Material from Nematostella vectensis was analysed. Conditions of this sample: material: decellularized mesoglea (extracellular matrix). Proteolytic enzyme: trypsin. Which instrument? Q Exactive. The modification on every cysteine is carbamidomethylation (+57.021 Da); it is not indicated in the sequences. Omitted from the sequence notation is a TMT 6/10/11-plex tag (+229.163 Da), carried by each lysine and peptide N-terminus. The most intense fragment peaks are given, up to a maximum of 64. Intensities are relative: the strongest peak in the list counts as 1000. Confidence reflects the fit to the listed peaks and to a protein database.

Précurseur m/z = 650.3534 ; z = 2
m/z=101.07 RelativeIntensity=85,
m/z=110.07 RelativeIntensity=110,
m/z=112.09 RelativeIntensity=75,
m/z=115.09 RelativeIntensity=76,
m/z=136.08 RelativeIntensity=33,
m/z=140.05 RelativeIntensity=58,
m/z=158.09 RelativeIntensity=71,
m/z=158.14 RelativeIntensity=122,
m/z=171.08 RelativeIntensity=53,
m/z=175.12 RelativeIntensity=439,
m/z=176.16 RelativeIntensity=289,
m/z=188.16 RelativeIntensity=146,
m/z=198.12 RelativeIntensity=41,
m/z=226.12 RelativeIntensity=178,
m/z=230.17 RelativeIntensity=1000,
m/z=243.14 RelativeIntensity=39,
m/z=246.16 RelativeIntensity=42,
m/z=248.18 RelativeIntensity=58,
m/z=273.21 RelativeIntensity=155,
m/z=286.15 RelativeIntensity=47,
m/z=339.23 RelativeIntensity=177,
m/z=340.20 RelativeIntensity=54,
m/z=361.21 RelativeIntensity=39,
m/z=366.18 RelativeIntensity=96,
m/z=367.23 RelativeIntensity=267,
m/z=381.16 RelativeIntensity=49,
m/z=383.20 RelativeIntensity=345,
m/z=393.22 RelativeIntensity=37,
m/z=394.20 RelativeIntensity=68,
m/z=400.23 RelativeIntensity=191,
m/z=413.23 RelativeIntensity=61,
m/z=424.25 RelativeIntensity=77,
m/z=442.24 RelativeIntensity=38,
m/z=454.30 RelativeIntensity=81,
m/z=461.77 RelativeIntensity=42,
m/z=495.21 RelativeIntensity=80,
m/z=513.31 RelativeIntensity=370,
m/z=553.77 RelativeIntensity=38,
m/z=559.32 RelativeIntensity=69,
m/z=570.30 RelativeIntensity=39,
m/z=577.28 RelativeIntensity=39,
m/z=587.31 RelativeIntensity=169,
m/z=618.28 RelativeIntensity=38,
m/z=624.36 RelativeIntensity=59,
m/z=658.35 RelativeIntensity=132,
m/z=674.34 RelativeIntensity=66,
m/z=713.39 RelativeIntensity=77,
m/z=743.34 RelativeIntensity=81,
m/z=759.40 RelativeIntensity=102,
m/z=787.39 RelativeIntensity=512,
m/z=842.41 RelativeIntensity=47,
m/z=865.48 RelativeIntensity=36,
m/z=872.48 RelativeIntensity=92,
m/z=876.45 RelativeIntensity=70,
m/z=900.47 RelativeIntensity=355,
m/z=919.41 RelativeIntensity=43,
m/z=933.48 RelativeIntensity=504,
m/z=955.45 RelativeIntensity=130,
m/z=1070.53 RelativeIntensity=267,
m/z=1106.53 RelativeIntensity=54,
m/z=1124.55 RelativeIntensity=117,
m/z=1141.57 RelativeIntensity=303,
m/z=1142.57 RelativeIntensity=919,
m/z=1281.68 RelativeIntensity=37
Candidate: HGYAELPQR
Estimated confidence: 99%
Elemental formula: C55[13C]4H91N16[15N]O16
Error: -0.9 ppm
Share of listed intensity explained: 59%
Bonds covered: 7 of 8
Taxon: Nematostella vectensis
Stretches of unproven order: P7-Q8
Peak labels:
ion	m/z
cleaved tag	230.17
b5	787.39
y8	933.48
y1	175.12
y4	513.31
b6	900.47
y3-NH3	383.20
b1	367.23
y3	400.23
internal-PQ	226.12
a1	339.23
b3	587.31
b4	658.35
imm H	110.07
a5	759.40
a6	872.48
imm Q	101.07
b2	424.25
y6	713.39
imm R-NH3	112.09
y1-NH3	158.09
y7	876.45
a3	559.32
b5++	394.20
y2-NH3	286.15
internal-PQ-CO	198.12
imm Y	136.08